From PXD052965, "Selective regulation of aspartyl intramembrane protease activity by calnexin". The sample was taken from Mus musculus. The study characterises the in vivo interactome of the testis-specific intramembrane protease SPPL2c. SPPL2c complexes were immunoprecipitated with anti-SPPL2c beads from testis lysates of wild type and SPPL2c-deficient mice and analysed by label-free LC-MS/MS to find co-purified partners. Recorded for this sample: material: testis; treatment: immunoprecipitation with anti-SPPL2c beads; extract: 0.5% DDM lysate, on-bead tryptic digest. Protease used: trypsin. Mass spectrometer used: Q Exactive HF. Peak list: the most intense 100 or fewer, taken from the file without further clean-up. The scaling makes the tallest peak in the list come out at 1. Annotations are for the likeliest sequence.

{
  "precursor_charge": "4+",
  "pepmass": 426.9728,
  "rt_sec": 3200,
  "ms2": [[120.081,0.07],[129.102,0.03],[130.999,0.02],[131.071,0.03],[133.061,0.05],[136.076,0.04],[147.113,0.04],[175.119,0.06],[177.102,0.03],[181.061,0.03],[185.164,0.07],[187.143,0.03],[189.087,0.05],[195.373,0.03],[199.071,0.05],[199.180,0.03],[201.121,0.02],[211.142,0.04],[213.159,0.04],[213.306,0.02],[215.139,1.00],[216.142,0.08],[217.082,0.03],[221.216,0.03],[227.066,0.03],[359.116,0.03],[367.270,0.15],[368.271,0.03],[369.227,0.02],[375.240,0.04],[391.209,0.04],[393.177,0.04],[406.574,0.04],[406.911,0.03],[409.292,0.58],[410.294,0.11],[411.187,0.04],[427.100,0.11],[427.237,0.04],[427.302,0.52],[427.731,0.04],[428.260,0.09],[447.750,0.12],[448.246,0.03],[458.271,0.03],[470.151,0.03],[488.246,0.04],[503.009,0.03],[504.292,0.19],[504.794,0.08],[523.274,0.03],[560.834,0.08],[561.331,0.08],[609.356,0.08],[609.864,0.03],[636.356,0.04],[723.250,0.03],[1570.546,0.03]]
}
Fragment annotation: 175.119 -> y1 +R, 488.246 -> y4 +PSE, 447.750 -> y7^2 +IHR, 504.292 -> y8^2 +L, 560.834 -> y9^2 +L, 609.356 -> y10^2 +P, 406.574 -> y10^3, 227.066 -> b2-H2O, 470.151 -> b4-H2O, 217.082 -> a2, 359.116 -> int DDQ, 406.911 -> y10^3 13C, 448.246 -> y7^2 13C, 504.794 -> y8^2 13C, 561.331 -> y9^2 13C, 609.864 -> y10^2 13C
Putative IDs:
1. EDDQPLLIHRPSER	99%
Mods: none
Elemental formula: C72H117N23O25
Calculated mass: 1703.8591 Da
Bond coverage: 6 of 13
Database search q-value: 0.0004
Protein's organism: Mus musculus